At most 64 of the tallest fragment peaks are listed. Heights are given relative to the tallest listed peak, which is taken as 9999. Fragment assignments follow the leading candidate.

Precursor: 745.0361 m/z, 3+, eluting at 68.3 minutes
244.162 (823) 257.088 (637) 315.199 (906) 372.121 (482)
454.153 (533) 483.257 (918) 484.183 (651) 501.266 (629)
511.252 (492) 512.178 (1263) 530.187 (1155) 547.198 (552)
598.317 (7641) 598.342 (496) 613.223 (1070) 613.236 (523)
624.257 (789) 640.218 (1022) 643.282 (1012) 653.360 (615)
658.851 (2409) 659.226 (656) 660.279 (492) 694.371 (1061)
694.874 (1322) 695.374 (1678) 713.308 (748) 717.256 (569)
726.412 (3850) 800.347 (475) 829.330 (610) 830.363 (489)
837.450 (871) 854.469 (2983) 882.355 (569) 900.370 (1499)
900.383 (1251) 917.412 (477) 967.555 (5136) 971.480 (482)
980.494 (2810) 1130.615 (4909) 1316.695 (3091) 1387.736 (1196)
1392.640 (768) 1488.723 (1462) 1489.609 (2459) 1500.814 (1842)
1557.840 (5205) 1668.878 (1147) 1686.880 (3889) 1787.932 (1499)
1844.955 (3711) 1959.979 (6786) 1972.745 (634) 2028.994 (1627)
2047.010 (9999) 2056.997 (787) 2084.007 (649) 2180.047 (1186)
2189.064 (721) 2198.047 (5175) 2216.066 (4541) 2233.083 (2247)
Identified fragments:
2047.010	y(19)
598.317	y(6)
1959.979	y(18)
1557.840	y(14)
967.555	y(9)
1130.615	y(10)
1686.880	y(15)
726.412	y(7)
1844.955	y(17)
1316.695	y(11)
854.469	y(8)
980.494	y(18)^2+
658.851	y(11)^2+
2233.083	precursor
1500.814	y(13)
695.374	y(12)^2+ 2nd isotope
2028.994	y(19)-H2O
1787.932	y(16)
694.874	y(12)^2+ isotope
1387.736	y(12)
1668.878	y(15)-H2O
694.371	y(12)^2+
483.257	y(5)-H2O
315.199	y(3)
837.450	y(8)-NH3
244.162	y(2)
501.266	y(5)
971.480	y(18)-H2O^2+
Rank 1: WSDGTEGLAWYLQKPGEAPK
Estimated confidence: 99%
Chemical formula: C103H149N25O31
Theoretical neutral mass: 2232.0851 Da
Matched intensity: 68%
Bond coverage: 17 of 19
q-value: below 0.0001

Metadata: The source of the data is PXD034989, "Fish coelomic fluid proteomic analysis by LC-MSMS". Digestion: trypsin. Mass spectrometer: timsTOF Pro.